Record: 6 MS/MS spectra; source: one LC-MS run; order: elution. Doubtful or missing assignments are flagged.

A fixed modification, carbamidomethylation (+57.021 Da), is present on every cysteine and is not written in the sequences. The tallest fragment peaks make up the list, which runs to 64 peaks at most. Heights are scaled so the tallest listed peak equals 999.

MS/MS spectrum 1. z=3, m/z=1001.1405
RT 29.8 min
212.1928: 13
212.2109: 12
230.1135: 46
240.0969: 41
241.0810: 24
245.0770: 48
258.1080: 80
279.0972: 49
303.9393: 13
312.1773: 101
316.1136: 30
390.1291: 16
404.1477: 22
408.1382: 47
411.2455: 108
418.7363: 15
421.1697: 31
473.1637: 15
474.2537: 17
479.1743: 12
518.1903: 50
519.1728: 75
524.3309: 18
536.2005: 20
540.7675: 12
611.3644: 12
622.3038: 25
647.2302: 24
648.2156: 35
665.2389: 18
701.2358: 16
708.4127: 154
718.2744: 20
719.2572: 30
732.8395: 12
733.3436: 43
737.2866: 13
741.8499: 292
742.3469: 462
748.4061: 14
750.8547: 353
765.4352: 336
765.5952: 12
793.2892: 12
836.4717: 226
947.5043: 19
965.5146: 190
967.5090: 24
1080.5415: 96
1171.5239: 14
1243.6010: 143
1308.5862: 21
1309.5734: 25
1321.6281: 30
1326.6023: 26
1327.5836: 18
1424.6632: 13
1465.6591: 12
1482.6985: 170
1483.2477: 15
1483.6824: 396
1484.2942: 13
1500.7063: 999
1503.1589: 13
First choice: none found

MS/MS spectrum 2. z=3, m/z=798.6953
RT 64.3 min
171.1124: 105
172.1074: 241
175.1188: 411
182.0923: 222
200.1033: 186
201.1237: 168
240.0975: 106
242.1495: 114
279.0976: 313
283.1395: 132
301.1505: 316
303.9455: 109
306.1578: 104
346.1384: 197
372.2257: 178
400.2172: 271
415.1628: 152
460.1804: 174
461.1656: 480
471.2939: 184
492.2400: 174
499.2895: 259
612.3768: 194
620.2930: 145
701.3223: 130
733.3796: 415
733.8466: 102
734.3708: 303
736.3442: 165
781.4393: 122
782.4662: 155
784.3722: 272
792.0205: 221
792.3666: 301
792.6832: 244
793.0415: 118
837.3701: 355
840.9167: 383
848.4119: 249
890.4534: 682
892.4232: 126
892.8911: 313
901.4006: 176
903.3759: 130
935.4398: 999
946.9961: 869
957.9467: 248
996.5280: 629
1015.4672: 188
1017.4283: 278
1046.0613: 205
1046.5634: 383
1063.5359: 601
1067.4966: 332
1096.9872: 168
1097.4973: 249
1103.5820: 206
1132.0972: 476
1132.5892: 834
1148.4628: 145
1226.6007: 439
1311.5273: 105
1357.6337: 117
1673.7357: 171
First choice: QAYDLQSDNMYKSDLQWMR isolated at M+2 [0.99]
Share of listed intensity explained: 49%; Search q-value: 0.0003; Order not shown by the fragments: Q1-A2, S7-D8
Fragment matches:
171.1124: 105 "unknown"
172.1074: 241 "a2"
175.1188: 411 "y1"
182.0923: 222 "b2-H2O"
200.1033: 186 "b2"
201.1237: 168 "unknown"
240.0975: 106 "unknown"
242.1495: 114 "int LQ"
279.0976: 313 "int YD"
283.1395: 132 "unknown"
301.1505: 316 "unknown"
303.9455: 109 "unknown"
306.1578: 104 "y2"
346.1384: 197 "b3-NH3"
372.2257: 178 "unknown"
400.2172: 271 "unknown"
415.1628: 152 "unknown"
460.1804: 174 "b4-H2O"
461.1656: 480 "b4-NH3"
471.2939: 184 "unknown"
492.2400: 174 "y3"
499.2895: 259 "unknown"
612.3768: 194 "unknown"
620.2930: 145 "y4"
701.3223: 130 "b6-H2O"
733.3796: 415 "y5"
733.8466: 102 "unknown"
734.3708: 303 "unknown"
736.3442: 165 "y11++"
781.4393: 122 "unknown"
782.4662: 155 "unknown"
784.3722: 272 "unknown"
792.0205: 221 "p-H2O+++"
792.3666: 301 "unknown"
792.6832: 244 "unknown"
793.0415: 118 "unknown"
837.3701: 355 "y13++"
840.9167: 383 "unknown"
848.4119: 249 "y6"
890.4534: 682 "unknown"
892.4232: 126 "unknown"
892.8911: 313 "y14-NH3++"
901.4006: 176 "y14++"
903.3759: 130 "b8-H2O"
935.4398: 999 "y7"
946.9961: 869 "unknown"
957.9467: 248 "y15++"
996.5280: 629 "unknown"
1015.4672: 188 "y16++"
1017.4283: 278 "b9-H2O"
1046.0613: 205 "unknown"
1046.5634: 383 "unknown"
1063.5359: 601 "y8"
1067.4966: 332 "unknown"
1096.9872: 168 "y17++"
1097.4973: 249 "y17++ M+1"
1103.5820: 206 "unknown"
1132.0972: 476 "unknown"
1132.5892: 834 "unknown"
1148.4628: 145 "b10-H2O"
1226.6007: 439 "y9"
1311.5273: 105 "b11-H2O"
1357.6337: 117 "y10"
1673.7357: 171 "y13"

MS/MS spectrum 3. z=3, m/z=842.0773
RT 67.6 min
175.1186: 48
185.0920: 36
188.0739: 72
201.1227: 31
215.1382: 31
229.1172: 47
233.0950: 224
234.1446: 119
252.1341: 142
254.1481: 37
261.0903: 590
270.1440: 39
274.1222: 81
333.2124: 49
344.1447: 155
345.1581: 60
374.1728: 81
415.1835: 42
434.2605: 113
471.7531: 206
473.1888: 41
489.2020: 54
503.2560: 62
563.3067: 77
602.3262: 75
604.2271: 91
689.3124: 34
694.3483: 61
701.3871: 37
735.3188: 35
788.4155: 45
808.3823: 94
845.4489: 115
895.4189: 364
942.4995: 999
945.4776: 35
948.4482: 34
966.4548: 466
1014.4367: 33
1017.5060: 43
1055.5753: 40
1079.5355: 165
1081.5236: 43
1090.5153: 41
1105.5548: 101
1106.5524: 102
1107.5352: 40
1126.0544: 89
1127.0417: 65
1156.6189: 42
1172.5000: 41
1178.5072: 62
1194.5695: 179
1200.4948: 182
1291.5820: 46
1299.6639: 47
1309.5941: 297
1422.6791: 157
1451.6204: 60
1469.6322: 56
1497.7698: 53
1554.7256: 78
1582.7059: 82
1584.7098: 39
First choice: ICAFNTEGVGEPATIPGSVVAQER + a sodium ion in place of a proton (+21.982 Da) (site open) [0.90]
Fragment matches:
175.1186: 48 "y1"
185.0920: 36 "unknown"
188.0739: 72 "unknown"
201.1227: 31 "unknown"
215.1382: 31 "unknown"
229.1172: 47 "unknown"
233.0950: 224 "unknown"
234.1446: 119 "unknown"
252.1341: 142 "y4++"
254.1481: 37 "unknown"
261.0903: 590 "unknown"
270.1440: 39 "int PAT"
274.1222: 81 "b2"
333.2124: 49 "unknown"
344.1447: 155 "unknown"
345.1581: 60 "b3"
374.1728: 81 "unknown"
415.1835: 42 "unknown"
434.2605: 113 "unknown"
471.7531: 206 "y9++"
473.1888: 41 "unknown"
489.2020: 54 "unknown"
503.2560: 62 "y4"
563.3067: 77 "unknown"
602.3262: 75 "y5"
604.2271: 91 "unknown"
689.3124: 34 "b6-H2O"
694.3483: 61 "unknown"
701.3871: 37 "y6"
735.3188: 35 "unknown"
788.4155: 45 "y7"
808.3823: 94 "unknown"
845.4489: 115 "y8"
895.4189: 364 "unknown"
942.4995: 999 "y9"
945.4776: 35 "unknown"
948.4482: 34 "unknown"
966.4548: 466 "unknown"
1014.4367: 33 "unknown"
1017.5060: 43 "unknown"
1055.5753: 40 "y10"
1079.5355: 165 "unknown"
1081.5236: 43 "y21-H2O++"
1090.5153: 41 "y21++"
1105.5548: 101 "unknown"
1106.5524: 102 "unknown"
1107.5352: 40 "unknown"
1126.0544: 89 "y22++"
1127.0417: 65 "unknown"
1156.6189: 42 "y11"
1172.5000: 41 "a11"
1178.5072: 62 "unknown"
1194.5695: 179 "unknown"
1200.4948: 182 "b11"
1291.5820: 46 "unknown"
1299.6639: 47 "unknown"
1309.5941: 297 "unknown"
1422.6791: 157 "unknown"
1451.6204: 60 "b14-H2O"
1469.6322: 56 "b14"
1497.7698: 53 "unknown"
1554.7256: 78 "a15"
1582.7059: 82 "b15"
1584.7098: 39 "unknown"

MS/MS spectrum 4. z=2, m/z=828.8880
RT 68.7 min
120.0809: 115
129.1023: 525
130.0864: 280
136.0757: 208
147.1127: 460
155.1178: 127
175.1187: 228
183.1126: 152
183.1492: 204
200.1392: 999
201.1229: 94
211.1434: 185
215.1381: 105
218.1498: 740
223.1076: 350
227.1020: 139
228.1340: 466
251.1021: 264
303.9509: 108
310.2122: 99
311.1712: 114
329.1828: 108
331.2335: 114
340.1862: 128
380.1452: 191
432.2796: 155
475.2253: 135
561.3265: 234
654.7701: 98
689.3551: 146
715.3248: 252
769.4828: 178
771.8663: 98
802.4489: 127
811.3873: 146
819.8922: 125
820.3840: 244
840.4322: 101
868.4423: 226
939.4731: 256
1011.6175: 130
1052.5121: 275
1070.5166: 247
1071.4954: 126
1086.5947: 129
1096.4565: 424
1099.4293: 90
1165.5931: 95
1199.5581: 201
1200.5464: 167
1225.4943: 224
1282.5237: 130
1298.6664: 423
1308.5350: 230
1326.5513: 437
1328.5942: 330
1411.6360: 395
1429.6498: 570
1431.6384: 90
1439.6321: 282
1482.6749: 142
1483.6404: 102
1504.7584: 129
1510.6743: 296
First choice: unknown

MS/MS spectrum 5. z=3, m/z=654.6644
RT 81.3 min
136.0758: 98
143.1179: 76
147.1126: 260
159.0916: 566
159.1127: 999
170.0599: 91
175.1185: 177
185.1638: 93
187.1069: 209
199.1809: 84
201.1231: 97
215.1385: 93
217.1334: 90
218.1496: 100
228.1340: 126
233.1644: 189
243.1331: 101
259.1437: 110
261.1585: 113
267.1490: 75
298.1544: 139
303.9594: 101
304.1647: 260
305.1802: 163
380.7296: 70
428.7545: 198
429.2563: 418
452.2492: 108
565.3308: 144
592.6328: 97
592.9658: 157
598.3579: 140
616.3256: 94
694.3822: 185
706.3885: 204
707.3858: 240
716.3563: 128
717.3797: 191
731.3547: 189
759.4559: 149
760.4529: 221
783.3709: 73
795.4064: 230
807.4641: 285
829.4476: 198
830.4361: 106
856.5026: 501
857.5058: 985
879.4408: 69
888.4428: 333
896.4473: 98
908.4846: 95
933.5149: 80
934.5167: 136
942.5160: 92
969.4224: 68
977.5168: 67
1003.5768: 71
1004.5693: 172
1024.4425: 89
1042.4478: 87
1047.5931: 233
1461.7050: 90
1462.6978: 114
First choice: SVWKDDTSTILELFSAK with a sodium ion in place of a proton (+21.982 Da); the site is not settled [0.90]
Fragment matches:
136.0758: 98 "unknown"
143.1179: 76 "unknown"
147.1126: 260 "y1"
159.0916: 566 "immonium W"
159.1127: 999 "a2"
170.0599: 91 "unknown"
175.1185: 177 "unknown"
185.1638: 93 "unknown"
187.1069: 209 "b2"
199.1809: 84 "unknown"
201.1231: 97 "y2-NH3"
215.1385: 93 "unknown"
217.1334: 90 "unknown"
218.1496: 100 "y2"
228.1340: 126 "unknown"
233.1644: 189 "unknown"
243.1331: 101 "unknown"
259.1437: 110 "unknown"
261.1585: 113 "unknown"
267.1490: 75 "unknown"
298.1544: 139 "unknown"
303.9594: 101 "unknown"
304.1647: 260 "unknown"
305.1802: 163 "y3"
380.7296: 70 "unknown"
428.7545: 198 "unknown"
429.2563: 418 "unknown"
452.2492: 108 "y4"
565.3308: 144 "y5"
592.6328: 97 "y15+++"
592.9658: 157 "y15+++ M+1"
598.3579: 140 "unknown"
616.3256: 94 "y11++"
694.3822: 185 "unknown"
706.3885: 204 "unknown"
707.3858: 240 "unknown"
716.3563: 128 "y6"
717.3797: 191 "unknown"
731.3547: 189 "y13++"
759.4559: 149 "unknown"
760.4529: 221 "unknown"
783.3709: 73 "unknown"
795.4064: 230 "y14++"
807.4641: 285 "unknown"
829.4476: 198 "y7"
830.4361: 106 "unknown"
856.5026: 501 "unknown"
857.5058: 985 "unknown"
879.4408: 69 "y15-H2O++"
888.4428: 333 "y15++"
896.4473: 98 "unknown"
908.4846: 95 "unknown"
933.5149: 80 "unknown"
934.5167: 136 "unknown"
942.5160: 92 "y8"
969.4224: 68 "unknown"
977.5168: 67 "unknown"
1003.5768: 71 "unknown"
1004.5693: 172 "unknown"
1024.4425: 89 "unknown"
1042.4478: 87 "unknown"
1047.5931: 233 "unknown"
1461.7050: 90 "y13"
1462.6978: 114 "y13 M+1"

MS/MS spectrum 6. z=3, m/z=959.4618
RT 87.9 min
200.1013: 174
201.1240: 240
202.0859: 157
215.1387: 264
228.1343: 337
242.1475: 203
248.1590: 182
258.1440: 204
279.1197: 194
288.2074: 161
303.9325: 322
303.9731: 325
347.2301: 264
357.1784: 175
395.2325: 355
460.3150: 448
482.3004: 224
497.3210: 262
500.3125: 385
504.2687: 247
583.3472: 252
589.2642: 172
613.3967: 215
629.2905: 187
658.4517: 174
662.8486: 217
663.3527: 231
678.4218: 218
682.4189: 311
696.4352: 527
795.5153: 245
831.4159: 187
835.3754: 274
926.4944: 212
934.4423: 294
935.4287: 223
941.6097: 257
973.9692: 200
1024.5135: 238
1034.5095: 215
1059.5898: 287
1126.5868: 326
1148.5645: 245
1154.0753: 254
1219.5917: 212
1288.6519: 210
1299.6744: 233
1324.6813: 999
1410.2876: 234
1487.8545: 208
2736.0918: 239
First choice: YGDWVDVVIDDCLPTYNNQLVFTK isolated at M+2 [0.90]
Share of listed intensity explained: 21%; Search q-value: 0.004; Order not shown by the fragments: Y1-V7, I9-L13, P14-T15, Y16-V21, T23-K24
Fragment matches:
200.1013: 174 "unknown"
201.1240: 240 "unknown"
202.0859: 157 "unknown"
215.1387: 264 "unknown"
228.1343: 337 "unknown"
242.1475: 203 "unknown"
248.1590: 182 "y2"
258.1440: 204 "unknown"
279.1197: 194 "unknown"
288.2074: 161 "unknown"
303.9325: 322 "unknown"
303.9731: 325 "unknown"
347.2301: 264 "unknown"
357.1784: 175 "unknown"
395.2325: 355 "y3"
460.3150: 448 "unknown"
482.3004: 224 "unknown"
497.3210: 262 "unknown"
500.3125: 385 "unknown"
504.2687: 247 "unknown"
583.3472: 252 "unknown"
589.2642: 172 "unknown"
613.3967: 215 "unknown"
629.2905: 187 "unknown"
658.4517: 174 "unknown"
662.8486: 217 "y11++"
663.3527: 231 "y11++ M+1"
678.4218: 218 "unknown"
682.4189: 311 "unknown"
696.4352: 527 "unknown"
795.5153: 245 "unknown"
831.4159: 187 "unknown"
835.3754: 274 "b7"
926.4944: 212 "unknown"
934.4423: 294 "b8"
935.4287: 223 "unknown"
941.6097: 257 "unknown"
973.9692: 200 "unknown"
1024.5135: 238 "unknown"
1034.5095: 215 "unknown"
1059.5898: 287 "unknown"
1126.5868: 326 "y9"
1148.5645: 245 "unknown"
1154.0753: 254 "unknown"
1219.5917: 212 "unknown"
1288.6519: 210 "unknown"
1299.6744: 233 "unknown"
1324.6813: 999 "y11"
1410.2876: 234 "unknown"
1487.8545: 208 "unknown"
2736.0918: 239 "unknown"

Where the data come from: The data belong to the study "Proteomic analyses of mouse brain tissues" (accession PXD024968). The sample was sourced from Mus musculus. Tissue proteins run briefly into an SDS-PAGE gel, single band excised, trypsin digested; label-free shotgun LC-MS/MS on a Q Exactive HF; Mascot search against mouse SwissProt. The proteins had been digested by trypsin. Peptides were fragmented with HCD and the spectra were recorded on Q Exactive HF.